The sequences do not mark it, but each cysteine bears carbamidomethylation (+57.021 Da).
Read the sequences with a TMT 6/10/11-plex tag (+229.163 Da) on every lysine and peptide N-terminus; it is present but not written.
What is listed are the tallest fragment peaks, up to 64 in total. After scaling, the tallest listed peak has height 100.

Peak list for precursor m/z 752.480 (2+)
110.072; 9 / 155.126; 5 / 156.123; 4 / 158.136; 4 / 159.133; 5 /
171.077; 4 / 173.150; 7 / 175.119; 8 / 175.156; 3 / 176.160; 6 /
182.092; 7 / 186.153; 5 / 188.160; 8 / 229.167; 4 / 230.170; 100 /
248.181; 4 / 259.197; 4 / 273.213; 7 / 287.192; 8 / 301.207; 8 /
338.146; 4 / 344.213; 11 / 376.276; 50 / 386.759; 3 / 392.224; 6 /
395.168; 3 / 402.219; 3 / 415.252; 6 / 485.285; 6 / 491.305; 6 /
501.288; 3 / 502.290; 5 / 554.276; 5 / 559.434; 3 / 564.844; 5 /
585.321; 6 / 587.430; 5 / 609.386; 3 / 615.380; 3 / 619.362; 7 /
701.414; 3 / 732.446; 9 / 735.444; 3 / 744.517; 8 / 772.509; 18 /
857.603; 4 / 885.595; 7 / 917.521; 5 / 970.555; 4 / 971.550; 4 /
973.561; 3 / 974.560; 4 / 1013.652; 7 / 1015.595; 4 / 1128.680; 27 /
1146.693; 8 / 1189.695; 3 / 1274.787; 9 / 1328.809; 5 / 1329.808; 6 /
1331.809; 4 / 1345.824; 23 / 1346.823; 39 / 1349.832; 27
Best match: KGQENLK, probability 60%
Observed mass: 1502.945 Da
Peak assignments: whole tag (230.170), y1 (376.276), b6 (1128.680), b3 (772.509), y4 (732.446), a3 (744.517), b1 (587.430), b6²⁺ (564.844), y6 (917.521), b5 (1015.595), a1 (559.434)

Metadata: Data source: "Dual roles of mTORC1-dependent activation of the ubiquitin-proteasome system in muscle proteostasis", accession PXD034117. Sample species: Mus musculus. Recorded for this sample: material: skeletal muscle. The protease here was trypsin. The peptides were measured on Q Exactive HF.